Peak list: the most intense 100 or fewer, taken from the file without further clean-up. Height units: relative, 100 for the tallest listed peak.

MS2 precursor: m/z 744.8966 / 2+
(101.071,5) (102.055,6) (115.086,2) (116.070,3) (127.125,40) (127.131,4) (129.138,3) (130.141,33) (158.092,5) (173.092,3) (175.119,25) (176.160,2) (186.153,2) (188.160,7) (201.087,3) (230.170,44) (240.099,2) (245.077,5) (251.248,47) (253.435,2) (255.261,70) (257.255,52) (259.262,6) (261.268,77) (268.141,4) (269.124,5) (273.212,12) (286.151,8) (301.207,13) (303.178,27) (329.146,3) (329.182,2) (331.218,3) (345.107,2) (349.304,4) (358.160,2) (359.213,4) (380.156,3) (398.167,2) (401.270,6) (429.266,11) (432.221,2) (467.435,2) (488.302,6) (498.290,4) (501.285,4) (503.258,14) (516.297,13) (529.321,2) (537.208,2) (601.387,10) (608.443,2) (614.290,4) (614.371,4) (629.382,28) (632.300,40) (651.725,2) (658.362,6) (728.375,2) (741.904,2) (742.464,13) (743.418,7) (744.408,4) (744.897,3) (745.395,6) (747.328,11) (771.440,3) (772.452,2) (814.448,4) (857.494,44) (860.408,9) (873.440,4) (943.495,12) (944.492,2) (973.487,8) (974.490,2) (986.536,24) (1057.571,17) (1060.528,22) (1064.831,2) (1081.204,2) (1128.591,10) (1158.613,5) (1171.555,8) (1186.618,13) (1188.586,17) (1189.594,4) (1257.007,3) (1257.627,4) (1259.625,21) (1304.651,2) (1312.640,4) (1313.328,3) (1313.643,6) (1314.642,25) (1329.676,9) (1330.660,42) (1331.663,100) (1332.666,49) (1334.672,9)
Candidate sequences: {"[TMT6plex]-AQSLIDEAEQR": "secure, 99%"}
Modified residues: a TMT 6/10/11-plex tag on the N-terminus
Formula: C59[13C]4H106N17[15N]O23
Theoretical neutral mass: 1487.7783 Da
Mass error: +0.2 ppm
Neutral mass: 1487.779 Da
Fragment assignments: 857.49 b6, 230.17 cleaved tag, 632.30 y5, 127.13 reporter, 130.14 reporter, 629.38 b4, 303.18 y2, 175.12 y1, 986.54 b7, 1060.53 y9, 1188.59 y10, 1057.57 b8, 503.26 y4, 516.30 b3, 301.21 b1, 1186.62 b9, 742.46 b5, 273.21 a1, 747.33 y6, 429.27 b2, 601.39 a4, 860.41 y7, 286.15 y2-17, 1171.56 y10-17, 973.49 y8, 488.30 a3, 102.06 imm E, 401.27 a2, 1158.61 a9, 101.07 imm Q, 158.09 y1-17, 614.29 y5-18, 498.29 b3-18, 127.13 reporter, 1189.59 y10 isotope, 744.90 precursor(2+), 329.15 int AEQ, 129.14 reporter, 358.16 int IDE, 974.49 y8 isotope, 329.18 int QSL, 432.22 y3

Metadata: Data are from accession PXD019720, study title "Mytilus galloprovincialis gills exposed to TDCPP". Source organism: Mytilus galloprovincialis. Sample conditions: run type: fraction series; material: gills; mixed conditions: control, solvent control (acetone) and TDCPP 10 µg/L at 7 and 28 days; extract: high pH reversed-phase peptide fraction; fraction: fraction 1. The proteins underwent trypsin digestion. Instrument | LTQ Orbitrap Elite.